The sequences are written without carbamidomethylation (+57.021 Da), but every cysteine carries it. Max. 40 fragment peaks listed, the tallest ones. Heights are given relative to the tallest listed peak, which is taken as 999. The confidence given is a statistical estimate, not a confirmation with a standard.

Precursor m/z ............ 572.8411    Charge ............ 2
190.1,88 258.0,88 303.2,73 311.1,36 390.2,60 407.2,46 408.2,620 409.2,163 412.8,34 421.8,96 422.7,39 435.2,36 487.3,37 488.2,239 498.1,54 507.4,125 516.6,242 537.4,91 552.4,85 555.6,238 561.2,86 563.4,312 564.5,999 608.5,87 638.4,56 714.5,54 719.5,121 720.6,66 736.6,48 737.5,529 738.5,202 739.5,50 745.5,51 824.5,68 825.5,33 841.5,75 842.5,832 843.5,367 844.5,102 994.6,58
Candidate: IGK(+4)PHTVPCK(+4) (very high, 99%)
Modified residues: a SILAC label on K3 and a SILAC label on K10
Formula: C50H77[2H]8N15O13S
Calculated mass: 1143.6674 Da
Precursor mass error: +0.2 ppm
Matched intensity: 63%
Bonds covered: 8 of 9
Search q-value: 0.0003
Source protein: Small ribosomal subunit protein uS5 (RPS2, P15880)
Position in protein: 174-183
Observed mass: 1143.668 Da
Order not shown by the fragments: G2-K3
Assigned peaks: 303.2 (b3) | 311.1 (y2) | 390.2 (y3-H2O) | 408.2 (y3) | 409.2 (y3 isotope) | 412.8 (y7-H2O(2+)) | 421.8 (y7(2+)) | 507.4 (y4) | 516.6 (y9(2+)) | 537.4 (b5) | 563.4 (p-H2O(2+)) | 608.5 (y5) | 638.4 (b6) | 719.5 (b7-H2O) | 737.5 (b7) | 738.5 (b7 isotope) | 745.5 (y6) | 824.5 (y7-H2O) | 842.5 (y7) | 843.5 (y7 isotope) | 994.6 (b9)

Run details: This one is from Homo sapiens. SILAC (light/medium/heavy) GFP-Trap IP, SDS-PAGE, ten gel slices, in-gel trypsin digestion, nanoLC on LTQ Orbitrap Elite, CID in ion trap. Conditions of this sample: strain: Flp-In T-REx 293; material: cells; time: 3 h induction. Enzyme used for proteolysis: trypsin. Run on LTQ Orbitrap Elite. Fragment masses are of low resolution, good to about 0.5 m/z.